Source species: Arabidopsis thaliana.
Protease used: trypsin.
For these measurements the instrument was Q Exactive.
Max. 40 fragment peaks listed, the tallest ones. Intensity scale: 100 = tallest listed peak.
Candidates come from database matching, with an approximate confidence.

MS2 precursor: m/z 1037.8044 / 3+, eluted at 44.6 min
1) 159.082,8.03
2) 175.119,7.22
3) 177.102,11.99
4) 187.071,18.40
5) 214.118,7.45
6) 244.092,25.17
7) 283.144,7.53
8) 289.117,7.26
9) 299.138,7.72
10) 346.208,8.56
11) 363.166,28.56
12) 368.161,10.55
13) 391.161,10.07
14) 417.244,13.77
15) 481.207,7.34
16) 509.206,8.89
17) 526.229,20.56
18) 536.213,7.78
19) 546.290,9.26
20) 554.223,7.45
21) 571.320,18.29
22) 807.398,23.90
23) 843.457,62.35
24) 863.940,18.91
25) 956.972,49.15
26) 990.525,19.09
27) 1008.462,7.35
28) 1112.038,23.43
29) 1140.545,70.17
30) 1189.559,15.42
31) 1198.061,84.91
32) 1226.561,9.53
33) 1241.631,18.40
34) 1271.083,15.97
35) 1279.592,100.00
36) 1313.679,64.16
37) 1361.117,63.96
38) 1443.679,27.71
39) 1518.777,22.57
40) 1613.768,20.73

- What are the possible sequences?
  GEGFYYDGFYGELGLSDNHFPSIEAGAAK
Reliability: 99%
Lower-ranked matches: nothing close

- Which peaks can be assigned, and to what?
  {"1279.59": "y24++", "1198.06": "y23++", "1140.55": "y22++", "1361.12": "y25++", "843.46": "y9+", "956.97": "y19++", "363.17": "a4+", "1443.68": "y14+", "244.09": "b3+", "807.40": "y16++", "1112.04": "y21++", "526.23": "a5+", "990.53": "y10+", "863.94": "y17++", "187.07": "b2+", "1241.63": "y12+", "1271.08": "y24-NH3++", "1189.56": "y23-NH3++", "417.24": "y5+", "368.16": "internal GFY", "391.16": "b4+", "546.29": "y6+", "346.21": "y4+", "536.21": "b5-H2O+", "554.22": "b5+"}

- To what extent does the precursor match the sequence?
  The calculated m/z equals 1037.8051; accordingly, the error equals -0.7 ppm.

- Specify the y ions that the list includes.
  y4, y5, y6, y9, y10, y12, y14, y16, y17, y19, y21, y22, y23, y24 and y25.

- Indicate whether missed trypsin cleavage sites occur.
  Zero missed sites.